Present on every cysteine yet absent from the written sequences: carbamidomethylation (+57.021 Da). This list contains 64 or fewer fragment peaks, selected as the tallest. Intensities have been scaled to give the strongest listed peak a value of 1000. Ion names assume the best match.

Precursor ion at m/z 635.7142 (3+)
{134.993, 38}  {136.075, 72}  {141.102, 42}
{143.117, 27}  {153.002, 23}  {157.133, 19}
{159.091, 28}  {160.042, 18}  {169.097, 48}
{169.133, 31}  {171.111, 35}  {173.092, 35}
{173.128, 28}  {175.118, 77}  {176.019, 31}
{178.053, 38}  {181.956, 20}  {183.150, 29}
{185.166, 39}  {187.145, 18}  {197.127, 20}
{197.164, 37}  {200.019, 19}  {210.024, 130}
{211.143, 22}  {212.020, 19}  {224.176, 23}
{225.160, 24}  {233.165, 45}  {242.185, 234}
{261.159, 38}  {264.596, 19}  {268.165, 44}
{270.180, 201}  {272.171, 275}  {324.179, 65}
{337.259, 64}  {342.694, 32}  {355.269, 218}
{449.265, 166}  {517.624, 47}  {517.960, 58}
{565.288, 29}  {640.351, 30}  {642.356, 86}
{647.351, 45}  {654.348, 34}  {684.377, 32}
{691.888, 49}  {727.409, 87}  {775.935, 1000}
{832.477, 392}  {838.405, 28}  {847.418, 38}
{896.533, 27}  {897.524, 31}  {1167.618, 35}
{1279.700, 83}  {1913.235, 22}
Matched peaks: 775.935 y14^2, 832.477 y15^2, 272.171 y2, 242.185 b2, 355.269 b3, 270.180 internal AVV, 449.265 y7^2, 727.409 y13^2, 642.356 y11^2, 175.118 y1, 337.259 b3-H2O, 517.960 y14^3 13C, 691.888 y12^2, 169.097 internal PA, 517.624 y14^3, 268.165 internal PAV, 141.102 internal PA-CO, 171.111 internal AV, 1167.618 y10-NH3, 173.092 internal TA, 897.524 y7, 169.133 b3-H2O^2, 183.150 internal LP-CO, 143.117 internal AV-CO, 225.160 b2-NH3, 224.176 b2-H2O, 211.143 internal LP
Candidate sequences:
- LKLPAVVTADLRLNEPR (very strong)
Modified residues: none | Formula: C85H149N25O24 | Intensity explained: 74% | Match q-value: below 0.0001 | Observed mass: 1904.121 Da | Stretches of unproven order: L1-K2, V7-D10, L11-E15

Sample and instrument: The study's record names Homo sapiens and Mus musculus. Proteins were proteolysed with trypsin. Tandem mass spectra were obtained on Q Exactive.